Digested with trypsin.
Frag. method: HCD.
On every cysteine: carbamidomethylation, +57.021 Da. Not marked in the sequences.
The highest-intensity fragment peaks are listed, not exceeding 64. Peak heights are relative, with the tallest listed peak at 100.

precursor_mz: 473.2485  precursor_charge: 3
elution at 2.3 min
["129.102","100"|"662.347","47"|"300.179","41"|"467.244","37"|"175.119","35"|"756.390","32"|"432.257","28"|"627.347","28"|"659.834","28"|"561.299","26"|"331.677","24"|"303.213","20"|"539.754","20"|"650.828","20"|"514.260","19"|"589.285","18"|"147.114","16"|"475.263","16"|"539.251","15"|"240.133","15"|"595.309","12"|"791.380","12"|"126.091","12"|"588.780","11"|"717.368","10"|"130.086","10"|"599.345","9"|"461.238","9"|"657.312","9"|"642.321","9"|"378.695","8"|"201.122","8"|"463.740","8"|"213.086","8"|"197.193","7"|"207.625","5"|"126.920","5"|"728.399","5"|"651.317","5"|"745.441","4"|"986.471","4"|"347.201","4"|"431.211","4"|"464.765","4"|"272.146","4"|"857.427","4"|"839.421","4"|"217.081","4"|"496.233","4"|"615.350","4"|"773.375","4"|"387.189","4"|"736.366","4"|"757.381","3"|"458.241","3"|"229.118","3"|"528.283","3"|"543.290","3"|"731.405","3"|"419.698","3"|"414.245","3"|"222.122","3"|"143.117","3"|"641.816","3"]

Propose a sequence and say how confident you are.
{"VEREIETEEKR": "near certain, 99%"}

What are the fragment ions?
175.119 is y1, 201.122 is a2, 207.625 is y3-H2O 2+, 229.118 is b2, 272.146 is y4-H2O 2+, 303.213 is y2, 331.677 is y5 2+, 378.695 is b6 2+, 387.189 is y6-H2O 2+, 414.245 is y3-H2O, 432.257 is y3, 467.244 is parent-H2O 3+, 514.260 is b4, 543.290 is y4-H2O, 561.299 is y4, 595.309 is y9 2+, 627.347 is b5, 650.828 is y10-H2O 2+, 651.317 is y10-NH3 2+, 659.834 is y10 2+, 662.347 is y5, 756.390 is b6, 773.375 is y6-H2O, 791.380 is y6, 839.421 is b7-H2O, 857.427 is b7, 986.471 is b8

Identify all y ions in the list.
y1, y2, y3, y4, y5, y6, y9 and y10.

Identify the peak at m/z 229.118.
The identity of the m/z 229.118 peak is b2: the first 2 residues (VE), charge 1+.